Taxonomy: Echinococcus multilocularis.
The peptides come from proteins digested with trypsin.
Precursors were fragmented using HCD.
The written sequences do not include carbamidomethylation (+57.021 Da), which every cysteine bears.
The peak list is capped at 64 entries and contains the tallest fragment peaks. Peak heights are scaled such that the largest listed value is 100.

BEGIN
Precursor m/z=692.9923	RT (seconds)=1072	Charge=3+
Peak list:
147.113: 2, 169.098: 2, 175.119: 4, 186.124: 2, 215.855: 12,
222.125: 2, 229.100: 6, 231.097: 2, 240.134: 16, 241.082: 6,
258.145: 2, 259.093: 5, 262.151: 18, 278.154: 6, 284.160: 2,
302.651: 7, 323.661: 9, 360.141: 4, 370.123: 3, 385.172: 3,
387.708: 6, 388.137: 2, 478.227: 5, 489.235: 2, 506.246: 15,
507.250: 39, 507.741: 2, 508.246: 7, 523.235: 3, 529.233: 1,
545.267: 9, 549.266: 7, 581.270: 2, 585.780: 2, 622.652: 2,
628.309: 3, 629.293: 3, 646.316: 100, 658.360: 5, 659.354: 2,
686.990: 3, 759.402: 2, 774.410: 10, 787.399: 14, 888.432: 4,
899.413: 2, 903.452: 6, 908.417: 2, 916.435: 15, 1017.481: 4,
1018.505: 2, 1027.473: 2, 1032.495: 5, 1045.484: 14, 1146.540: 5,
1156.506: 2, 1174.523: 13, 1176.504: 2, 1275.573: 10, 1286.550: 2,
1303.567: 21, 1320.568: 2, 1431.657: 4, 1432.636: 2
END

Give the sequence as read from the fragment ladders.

Precursor m/z = 692.9923, charge = 3+, neutral mass = 2075.955 Da.

Reading from the C-terminal end, the y series starts at water plus a proton (19.018):
y1 175.119: +156.101 = R
y2 262.151: +87.032 = S
y4 478.227: +216.076 = a gap that may be D + T, or E + S (this step gives no order)
y5 549.266: +71.039 = A
y6 646.316: +97.050 = P
y7 774.410: +128.094 = K
y8 903.452: +129.042 = E
y9 1032.495: +129.043 = E
MH+ exceeds the last y ion by 1044.47, corresponding to a gap that this step does not resolve

b-ion series, N-terminus onward, starting at 1.007 (a proton):
b 545.267: +544.260 = a gap that this step does not resolve
b 658.360: +113.093 = L/I
b 787.399: +129.039 = E
b 916.435: +129.036 = E
b 1045.484: +129.049 = E
b 1174.523: +129.039 = E
b 1303.567: +129.044 = E
b 1431.657: +128.090 = K

Putting the steps together: {544.260}LEEEEEKPA{216.076}SR. This is not a full sequence. L stands for leucine or isoleucine, which have the same mass.

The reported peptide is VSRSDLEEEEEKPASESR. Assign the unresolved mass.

VSRSD accounts for the 544.260 gap (calc. 544.261).
SE accounts for the 216.076 gap (calc. 216.075).
Calculated mass 2075.961 Da; observed 2075.955 Da.

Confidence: 0.99
Annotation: y(1) (175.119); y(2) (262.151); y(4) (478.227); y(5) (549.266); y(6) (646.316); y(6)^2 (323.661); y(7) (774.410); y(7)^2 (387.708); y(8) (903.452); y(9) (1032.495); y(10)^2 (581.270); b(5) (545.267); b(6) (658.360); b(7) (787.399); b(8) (916.435); b(9) (1045.484); b(10) (1174.523); b(11) (1303.567); b(12) (1431.657); b(16)^2 (908.417); y(6)-H2O (628.309); y(6)-NH3 (629.293); y(9)-H2O^2 (507.741); b(2)-H2O (169.098); b(8)-NH3 (899.413); b(9)-H2O (1027.473); b(10)-H2O (1156.506); b(11)-NH3 (1286.550); a(7) (759.402); a(9) (1017.481); a(11) (1275.573); prec-H2O^3 (686.990); EE-CO internal (231.097); EK-H2O internal (240.134); EE-H2O internal (241.082); EK internal (258.145); EE internal (259.093); EEE-H2O internal (370.123); PASE internal (385.172); EEE internal (388.137)